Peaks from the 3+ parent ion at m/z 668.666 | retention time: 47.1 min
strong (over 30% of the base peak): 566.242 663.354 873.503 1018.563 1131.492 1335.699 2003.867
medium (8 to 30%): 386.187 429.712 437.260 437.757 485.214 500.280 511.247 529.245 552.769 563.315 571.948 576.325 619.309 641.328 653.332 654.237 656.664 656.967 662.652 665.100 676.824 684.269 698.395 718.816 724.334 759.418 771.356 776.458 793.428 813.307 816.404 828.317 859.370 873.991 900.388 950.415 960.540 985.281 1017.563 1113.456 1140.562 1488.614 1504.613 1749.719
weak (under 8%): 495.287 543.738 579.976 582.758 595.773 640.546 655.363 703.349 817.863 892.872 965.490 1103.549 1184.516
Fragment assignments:
y5: 576.33
y6: 663.35
y7: 776.46
y8: 873.50
y8^2: 437.26
y9: 960.54
y10: 1017.56
b7: 771.36
b7^2: 386.19
b11: 1131.49
b11^2: 566.24
y7-NH3: 759.42
y10-H2O^2: 500.28
b5-NH3: 511.25
b9-H2O^2: 485.21
p-H2O^3: 662.65
Peptide: QDKGVQDSEGSPISSLTQK 0.90
Modifications: none; Monoisotopic mass: 2002.9807 Da; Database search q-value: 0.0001; Source protein: Beta/gamma crystallin domain-containing protein 2 (CRYBG2, Q8N1P7); Position in protein: 678-696; Precursor neutral mass: 2002.976 Da; Order not shown by the fragments: Q1-D7, S8-E9, S15-K19

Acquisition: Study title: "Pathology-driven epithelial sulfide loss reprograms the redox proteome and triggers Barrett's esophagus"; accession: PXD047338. The sample is from Homo sapiens. Conditions of this sample: material: esophageal biopsy. Digestion was done with trypsin. The instrument used was timsTOF Pro 2.